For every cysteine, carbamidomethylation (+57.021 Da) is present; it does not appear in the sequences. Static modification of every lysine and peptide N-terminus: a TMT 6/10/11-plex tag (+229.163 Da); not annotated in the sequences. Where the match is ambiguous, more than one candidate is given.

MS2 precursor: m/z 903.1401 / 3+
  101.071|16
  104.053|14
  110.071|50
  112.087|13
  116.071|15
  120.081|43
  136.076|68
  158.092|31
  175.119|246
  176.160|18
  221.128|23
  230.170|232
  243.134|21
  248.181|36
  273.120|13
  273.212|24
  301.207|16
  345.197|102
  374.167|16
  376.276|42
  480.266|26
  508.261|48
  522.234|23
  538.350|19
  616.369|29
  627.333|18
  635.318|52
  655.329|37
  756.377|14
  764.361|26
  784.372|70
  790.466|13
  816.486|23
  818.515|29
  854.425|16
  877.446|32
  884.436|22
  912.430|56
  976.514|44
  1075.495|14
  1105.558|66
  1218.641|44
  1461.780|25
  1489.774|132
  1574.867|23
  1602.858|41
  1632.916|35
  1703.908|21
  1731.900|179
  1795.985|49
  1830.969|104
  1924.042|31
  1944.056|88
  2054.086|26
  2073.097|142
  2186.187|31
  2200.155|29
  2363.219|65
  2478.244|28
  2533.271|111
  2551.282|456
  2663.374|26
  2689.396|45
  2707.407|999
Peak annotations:
y1: 175.119
y4: 522.234
y5: 635.318
y6: 764.361
y7: 877.446
y8: 976.514
y9: 1105.558
y10: 1218.641
y12: 1632.916
y13: 1795.985
y14: 1924.042
y16: 2200.155
y17: 2363.219
b1: 345.197
b2: 508.261
b3: 655.329
b4: 784.372
b5: 912.430
b6: 1075.495
b8: 1489.774
b9: 1602.858
b10: 1731.900
b11: 1830.969
b12: 1944.056
b13: 2073.097
b14: 2186.187
y1-NH3: 158.092
y2-NH3: 273.120
y3-NH3: 374.167
a2: 480.266
a3: 627.333
a4: 756.377
a5: 884.436
a8: 1461.780
a9: 1574.867
a10: 1703.908
precursor: 2707.407
internal IE: 243.134
Q immonium: 101.071
M immonium: 104.053
R-NH3 immonium: 112.087
F immonium: 120.081
Y immonium: 136.076
intact tag: 230.170
Sequences that fit:
* DYFEQYGKIEVIEIMTDR: near certain
Elemental formula: C117[13C]8H193N25[15N]2O37S
Monoisotopic mass: 2706.3980 Da
Explained intensity: 77%
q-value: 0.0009
Residues whose order the peaks leave open: G7-K8, M15-D17

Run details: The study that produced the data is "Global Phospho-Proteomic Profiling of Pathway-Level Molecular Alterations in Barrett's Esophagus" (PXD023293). The biological material was derived from Homo sapiens. The sample: material: esophageal biopsy; multiplexed: Barrett's esophagus, paired adjacent normal and non-Barrett's control biopsies. The peptides come from proteins digested with trypsin. The instrument in this experiment was Q Exactive HF-X. Peaks come from MaxQuant's processed lists, in which most multiply charged fragments are given as 1+.